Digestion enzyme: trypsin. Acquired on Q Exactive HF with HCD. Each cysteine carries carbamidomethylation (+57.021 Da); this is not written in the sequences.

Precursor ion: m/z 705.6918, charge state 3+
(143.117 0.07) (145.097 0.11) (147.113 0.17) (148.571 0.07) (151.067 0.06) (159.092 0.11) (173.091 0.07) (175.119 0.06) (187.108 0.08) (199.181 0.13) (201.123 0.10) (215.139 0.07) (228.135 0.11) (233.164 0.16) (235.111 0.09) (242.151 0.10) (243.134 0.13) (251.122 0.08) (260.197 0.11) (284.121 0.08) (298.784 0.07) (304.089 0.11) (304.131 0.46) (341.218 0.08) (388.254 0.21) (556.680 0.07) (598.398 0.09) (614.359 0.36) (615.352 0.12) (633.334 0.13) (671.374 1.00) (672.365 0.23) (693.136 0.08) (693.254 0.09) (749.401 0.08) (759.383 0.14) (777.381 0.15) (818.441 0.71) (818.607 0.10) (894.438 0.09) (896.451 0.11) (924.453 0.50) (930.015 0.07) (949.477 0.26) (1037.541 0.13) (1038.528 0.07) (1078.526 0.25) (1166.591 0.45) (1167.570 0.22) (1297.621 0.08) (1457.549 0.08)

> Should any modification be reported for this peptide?
No, there is none to report.

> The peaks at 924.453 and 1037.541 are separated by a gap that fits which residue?
The separation is 113.088, consistent with leucine or isoleucine (L/I) at residue mass 113.084.

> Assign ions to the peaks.
147.113 (y1), 215.139 (int(LE-CO)), 242.151 (int(GAL)), 243.134 (int(LE)), 260.197 (y2), 388.254 (y4), 614.359 (y6), 633.334 (b5), 671.374 (y7), 759.383 (b7-H2O), 777.381 (b7), 818.441 (y8), 924.453 (b8), 949.477 (y9), 1037.541 (b9), 1078.526 (y10), 1166.591 (b10), 1297.621 (b11)

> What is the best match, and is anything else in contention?
SREFIGSFLEMFGPEGALK, probability 99%

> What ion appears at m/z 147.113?
Peak at m/z 147.113, assigned y1: the last residue (K), charge 1+.